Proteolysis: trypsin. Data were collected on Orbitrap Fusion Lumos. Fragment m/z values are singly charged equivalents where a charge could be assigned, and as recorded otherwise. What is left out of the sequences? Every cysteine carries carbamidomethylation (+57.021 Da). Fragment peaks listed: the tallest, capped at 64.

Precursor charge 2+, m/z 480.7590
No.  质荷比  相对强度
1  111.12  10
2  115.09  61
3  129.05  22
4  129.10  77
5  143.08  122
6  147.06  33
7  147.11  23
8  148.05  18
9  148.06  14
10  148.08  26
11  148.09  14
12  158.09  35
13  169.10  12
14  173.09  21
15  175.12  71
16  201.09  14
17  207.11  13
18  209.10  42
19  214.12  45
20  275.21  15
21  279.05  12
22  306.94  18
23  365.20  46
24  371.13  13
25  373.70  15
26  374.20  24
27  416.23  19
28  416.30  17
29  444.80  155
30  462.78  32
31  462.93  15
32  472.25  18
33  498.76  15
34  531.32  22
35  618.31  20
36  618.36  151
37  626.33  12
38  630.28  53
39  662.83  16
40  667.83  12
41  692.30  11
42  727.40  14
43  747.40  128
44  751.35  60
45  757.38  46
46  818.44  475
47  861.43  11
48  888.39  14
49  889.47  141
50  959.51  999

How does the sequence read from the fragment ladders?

At charge 2+, a precursor m/z of 480.7590 gives a neutral mass of 959.503 Da.

The y series is read from the C-terminus and starts from water plus a proton (19.018):
y1 175.12: +156.10 = R
y3 416.30: +241.18 = possibly K + L/I (order not shown)
y4 531.32: +115.02 = D
y5 618.36: +87.04 = S
y6 747.40: +129.04 = E
y7 818.44: +71.04 = A
y8 889.47: +71.03 = A
From: last y ion; to: whole peptide (MH+); difference: 71.04 = A

b-ion ladder, read starting at the N-terminus, from a single proton (1.007):
b2 143.08: +142.07 = tentatively A + A
b3 214.12: +71.04 = A

Partial sequence: AAAESD<241.18>R.

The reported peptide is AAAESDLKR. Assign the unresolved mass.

LK accounts for the 241.18 gap (calc. 241.179).
Total: 959.504 Da calculated, 959.503 Da from the precursor.

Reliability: 99%
Assigned peaks:
m/z 115.09: a(2)
m/z 143.08: b(2)
m/z 158.09: y(1)-17
m/z 173.09: internal AE-28
m/z 175.12: y(1)
m/z 201.09: internal AE
m/z 214.12: b(3)
m/z 365.20: y(6)-18(2+)
m/z 374.20: y(6)(2+)
m/z 416.30: y(3)
m/z 472.25: prec-17(2+)
m/z 531.32: y(4)
m/z 618.36: y(5)
m/z 747.40: y(6)
m/z 818.44: y(7)
m/z 889.47: y(8)